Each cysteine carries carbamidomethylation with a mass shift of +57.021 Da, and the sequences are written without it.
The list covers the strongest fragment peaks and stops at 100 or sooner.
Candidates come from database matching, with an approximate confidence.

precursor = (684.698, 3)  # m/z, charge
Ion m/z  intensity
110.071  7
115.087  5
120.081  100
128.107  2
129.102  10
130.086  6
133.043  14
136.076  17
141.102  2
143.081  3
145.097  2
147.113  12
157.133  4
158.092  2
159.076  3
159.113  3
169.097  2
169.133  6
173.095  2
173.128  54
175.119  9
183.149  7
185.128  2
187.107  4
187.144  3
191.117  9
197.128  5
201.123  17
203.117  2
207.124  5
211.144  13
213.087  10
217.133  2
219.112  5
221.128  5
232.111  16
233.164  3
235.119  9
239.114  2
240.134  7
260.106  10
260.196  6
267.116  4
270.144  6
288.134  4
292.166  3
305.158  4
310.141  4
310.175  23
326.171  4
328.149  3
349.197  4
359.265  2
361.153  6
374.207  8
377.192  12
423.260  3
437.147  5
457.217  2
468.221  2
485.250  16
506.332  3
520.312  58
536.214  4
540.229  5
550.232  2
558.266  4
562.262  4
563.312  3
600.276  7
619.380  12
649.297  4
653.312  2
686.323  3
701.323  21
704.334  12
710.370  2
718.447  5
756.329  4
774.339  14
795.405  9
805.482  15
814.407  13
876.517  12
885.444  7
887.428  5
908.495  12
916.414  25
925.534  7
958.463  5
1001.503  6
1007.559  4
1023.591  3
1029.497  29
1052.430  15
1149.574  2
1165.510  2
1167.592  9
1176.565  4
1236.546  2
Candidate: AAPHPTEPDLFASVVPLYK
Probability correct: 99%
Other contenders: none
Calculated mass: 2051.0728 Da
Explained intensity: 58%
Bonds covered: 14 of 18
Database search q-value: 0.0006
Observed mass: 2051.072 Da
Interpreted peaks: 147.113 is y_1+, 310.175 is y_2+, 423.260 is y_3+, 520.312 is y_4+, 619.380 is y_5+, 718.447 is y_6+, 805.482 is y_7+, 876.517 is y_8+, 1023.591 is y_9+, 143.081 is b_2+, 240.134 is b_3+, 377.192 is b_4+, 704.334 is b_7+, 916.414 is b_9+, 1029.497 is b_10+, 1176.565 is b_11+, 129.102 is y_1-H2O+, 130.086 is y_1-NH3+, 292.166 is y_2-H2O+, 686.323 is b_7-H2O+, 115.087 is a_2+, 349.197 is a_4+, 1001.503 is a_10+, 141.102 is internal AP-CO, 159.076 is internal AS, 159.113 is internal SV-CO, 169.097 is internal AP, 169.133 is internal VP-CO, 183.149 is internal PL-CO, 187.107 is internal SV, 191.117 is internal FA-CO, 197.128 is internal VP, 207.124 is internal PH-CO, 211.144 is internal PL, 213.087 is internal PD, 219.112 is internal FA, 235.119 is internal PH, 310.141 is internal PTE-H2O, 326.171 is internal PDL, 328.149 is internal PTE, 374.207 is internal PLY, 540.229 is internal PTEPD, 562.262 is internal PHPTE, 653.312 is internal PTEPDL, 110.071 is Imm-H, 120.081 is Imm-F, 136.076 is Imm-Y

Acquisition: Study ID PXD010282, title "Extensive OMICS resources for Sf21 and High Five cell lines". Organisms in this study: Spodoptera frugiperda and Trichoplusia ni. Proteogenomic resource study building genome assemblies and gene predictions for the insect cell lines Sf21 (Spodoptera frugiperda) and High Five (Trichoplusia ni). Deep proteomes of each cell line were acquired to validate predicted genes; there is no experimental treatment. Sample details: strain: Sf21; material: cells; extract: tryptic peptides, high pH reversed-phase prefractionated; method: MaxQuant Andromeda peak list, HCD FTMS. The protease used was trypsin. Where isotope peaks gave a fragment's charge, it was converted to its singly charged m/z.